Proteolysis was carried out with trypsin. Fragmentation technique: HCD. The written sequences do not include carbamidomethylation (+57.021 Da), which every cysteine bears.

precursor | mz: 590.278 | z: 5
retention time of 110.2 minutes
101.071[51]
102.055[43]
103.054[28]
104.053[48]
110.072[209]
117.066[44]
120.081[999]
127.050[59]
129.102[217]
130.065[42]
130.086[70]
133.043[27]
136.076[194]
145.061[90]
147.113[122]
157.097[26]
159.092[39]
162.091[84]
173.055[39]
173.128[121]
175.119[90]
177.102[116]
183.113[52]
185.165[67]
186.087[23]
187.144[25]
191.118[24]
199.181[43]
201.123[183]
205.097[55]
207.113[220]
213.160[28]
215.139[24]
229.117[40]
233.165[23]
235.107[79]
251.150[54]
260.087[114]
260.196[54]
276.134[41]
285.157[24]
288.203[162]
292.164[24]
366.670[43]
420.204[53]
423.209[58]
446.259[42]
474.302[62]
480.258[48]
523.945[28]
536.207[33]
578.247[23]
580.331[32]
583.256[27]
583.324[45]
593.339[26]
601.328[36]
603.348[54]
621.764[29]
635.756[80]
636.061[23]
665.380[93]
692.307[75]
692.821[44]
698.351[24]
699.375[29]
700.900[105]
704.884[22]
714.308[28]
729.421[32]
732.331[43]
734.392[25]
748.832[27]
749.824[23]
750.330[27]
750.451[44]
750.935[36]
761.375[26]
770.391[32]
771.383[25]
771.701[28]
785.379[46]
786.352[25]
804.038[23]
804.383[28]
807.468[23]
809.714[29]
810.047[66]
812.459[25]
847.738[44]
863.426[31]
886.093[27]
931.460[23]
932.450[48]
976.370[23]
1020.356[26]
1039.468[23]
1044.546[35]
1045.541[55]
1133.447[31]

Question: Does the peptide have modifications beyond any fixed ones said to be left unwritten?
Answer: Yes, the peptide carries deamidation on N20.

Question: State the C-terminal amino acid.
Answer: It is lysine (K).

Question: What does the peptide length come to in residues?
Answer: It contains 25 residues.

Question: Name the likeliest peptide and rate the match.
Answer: {"FSGDLDDQTCREDLHILFSN(deam)HGEIK": "very strong"}

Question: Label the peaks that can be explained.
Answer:
120.08 → immonium F
207.11 → a2
129.10 → y1-H2O
110.07 → immonium H
147.11 → y1
260.09 → int(SGD)
235.11 → b2
130.09 → y1-NH3
810.05 → y20+++
1045.54 → y9
260.20 → y2
101.07 → immonium Q
932.45 → y8
785.38 → y7
583.32 → y5
847.74 → y21+++
102.06 → immonium E
446.26 → y4
771.70 → y19+++
886.09 → y22+++
133.04 → immonium C(cam)
698.35 → y6
292.16 → y5++
704.88 → y12++

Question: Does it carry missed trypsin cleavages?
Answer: After R11; 1 in total.

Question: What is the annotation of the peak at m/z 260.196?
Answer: For m/z 260.196, the assignment is y2: the last 2 residues (IK), charge 1+.

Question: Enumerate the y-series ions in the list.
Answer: y1, y2, y4, y5, y6, y7, y8, y9, y12, y19, y20, y21 and y22.